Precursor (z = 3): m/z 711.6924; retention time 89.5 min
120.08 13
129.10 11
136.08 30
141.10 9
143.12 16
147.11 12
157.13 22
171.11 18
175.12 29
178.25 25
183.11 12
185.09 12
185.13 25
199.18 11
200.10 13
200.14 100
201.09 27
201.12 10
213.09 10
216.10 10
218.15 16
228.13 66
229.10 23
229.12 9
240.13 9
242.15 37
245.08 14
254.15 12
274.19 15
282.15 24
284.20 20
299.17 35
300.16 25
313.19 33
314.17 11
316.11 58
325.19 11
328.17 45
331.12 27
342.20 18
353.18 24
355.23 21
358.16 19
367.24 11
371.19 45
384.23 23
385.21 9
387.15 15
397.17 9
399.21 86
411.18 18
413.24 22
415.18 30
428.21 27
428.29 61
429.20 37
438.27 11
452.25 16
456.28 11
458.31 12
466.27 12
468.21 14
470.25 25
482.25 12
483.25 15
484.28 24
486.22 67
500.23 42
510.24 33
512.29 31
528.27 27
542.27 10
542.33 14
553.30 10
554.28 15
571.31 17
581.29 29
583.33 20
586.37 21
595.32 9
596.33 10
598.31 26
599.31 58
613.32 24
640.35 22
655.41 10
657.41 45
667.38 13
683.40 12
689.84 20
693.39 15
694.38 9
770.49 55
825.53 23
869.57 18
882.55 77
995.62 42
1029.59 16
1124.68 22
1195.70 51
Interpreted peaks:
- 175.12: y1 +R
- 274.19: y2 +V
- 458.31: y4 +AI
- 586.37: y5 +Q
- 657.41: y6 +A
- 770.49: y7 +L
- 869.57: y8 +V
- 1029.59: y9 +C(+57.02)
- 216.10: b2 +TN
- 331.12: b3 +D
- 693.39: y13-H2O 2+
ID: TNDVAGDGTTTAC(+57.02)VLAQAIVR
Estimated probability: 90%
Mass error: +1.0 ppm
Intensity explained: 11%
Backbone bonds with an ion: 10 of 20
Order taken from the database: T1-N2, V4-A12, A18-I19
Further peaks fit a co-eluting peptide: NIAELGIGLNPLAK (2+, m/z 711.92): y1 147.11, y2 218.15, b2 228.13, b3 299.17, b4 428.21, y4 428.29, y5 542.33, y6 655.41, y9 882.55, y10 995.62, y12 1195.70

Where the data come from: The sample was obtained from Moorella thermoacetica ATCC 39073. Experimental condition: strain: ATCC 39073. Cleavage enzyme: trypsin. Spectra were acquired by HCD fragmentation; the instrument was Orbitrap Fusion Lumos.